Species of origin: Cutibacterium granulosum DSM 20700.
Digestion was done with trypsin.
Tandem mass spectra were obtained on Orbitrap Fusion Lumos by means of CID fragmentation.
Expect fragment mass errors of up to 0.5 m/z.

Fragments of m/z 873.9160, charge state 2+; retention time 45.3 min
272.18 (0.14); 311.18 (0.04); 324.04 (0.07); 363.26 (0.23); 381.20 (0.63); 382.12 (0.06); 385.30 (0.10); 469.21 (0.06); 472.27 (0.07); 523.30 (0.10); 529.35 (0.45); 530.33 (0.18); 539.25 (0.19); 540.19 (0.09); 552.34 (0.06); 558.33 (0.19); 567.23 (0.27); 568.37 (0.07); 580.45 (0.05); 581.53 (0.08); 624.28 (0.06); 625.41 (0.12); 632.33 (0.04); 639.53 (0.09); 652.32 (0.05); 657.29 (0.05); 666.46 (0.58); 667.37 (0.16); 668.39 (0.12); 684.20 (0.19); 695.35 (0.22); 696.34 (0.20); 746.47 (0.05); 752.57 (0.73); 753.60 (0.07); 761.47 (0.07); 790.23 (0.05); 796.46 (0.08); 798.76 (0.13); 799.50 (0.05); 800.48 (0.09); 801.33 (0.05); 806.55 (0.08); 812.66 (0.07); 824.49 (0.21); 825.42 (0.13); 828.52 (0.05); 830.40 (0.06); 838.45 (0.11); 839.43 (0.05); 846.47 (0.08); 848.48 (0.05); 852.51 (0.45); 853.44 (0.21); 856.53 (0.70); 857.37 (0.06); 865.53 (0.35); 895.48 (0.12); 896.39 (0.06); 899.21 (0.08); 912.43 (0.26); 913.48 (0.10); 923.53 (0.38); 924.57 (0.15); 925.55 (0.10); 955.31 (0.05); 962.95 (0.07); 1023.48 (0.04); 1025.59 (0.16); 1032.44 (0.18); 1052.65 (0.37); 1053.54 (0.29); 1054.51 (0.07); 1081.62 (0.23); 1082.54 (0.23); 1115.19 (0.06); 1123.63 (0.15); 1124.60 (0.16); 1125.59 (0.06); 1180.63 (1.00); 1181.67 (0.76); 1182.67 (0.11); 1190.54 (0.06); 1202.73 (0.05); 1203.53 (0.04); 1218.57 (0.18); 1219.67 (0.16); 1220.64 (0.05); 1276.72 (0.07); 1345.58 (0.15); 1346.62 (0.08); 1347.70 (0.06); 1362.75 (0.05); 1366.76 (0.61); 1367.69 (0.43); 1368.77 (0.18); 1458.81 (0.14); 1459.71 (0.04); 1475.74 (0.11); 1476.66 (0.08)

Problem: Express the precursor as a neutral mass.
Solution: 1745.817 Da; that is (m/z − 1.00728) times 2.

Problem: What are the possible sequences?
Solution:
1. GWHWGAEAWHGSLPR	0.99

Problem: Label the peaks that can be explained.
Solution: 272.18 [y(2)+], 385.30 [y(3)+], 472.27 [y(4)+], 529.35 [y(5)+], 666.46 [y(6)+], 852.51 [y(7)+], 923.53 [y(8)+], 1052.65 [y(9)+], 1123.63 [y(10)+], 1180.63 [y(11)+], 1366.76 [y(12)+], 752.57 [y(13)++], 381.20 [b(3)+], 567.23 [b(4)+], 624.28 [b(5)+], 695.35 [b(6)+], 824.49 [b(7)+], 895.48 [b(8)+], 1081.62 [b(9)+], 1218.57 [b(10)+], 1362.75 [b(12)+], 1475.74 [b(13)+], 363.26 [b(3)-H2O+], 539.25 [a(4)+], 1190.54 [a(10)+], 382.12 [b(3)+ iso1], 530.33 [y(5)+ iso1], 568.37 [b(4)+ iso1], 825.42 [b(7)+ iso1], 853.44 [y(7)+ iso1], 896.39 [b(8)+ iso1], 924.57 [y(8)+ iso1], 1053.54 [y(9)+ iso1], 1181.67 [y(11)+ iso1], 1219.67 [b(10)+ iso1], 1367.69 [y(12)+ iso1], 1476.66 [b(13)+ iso1]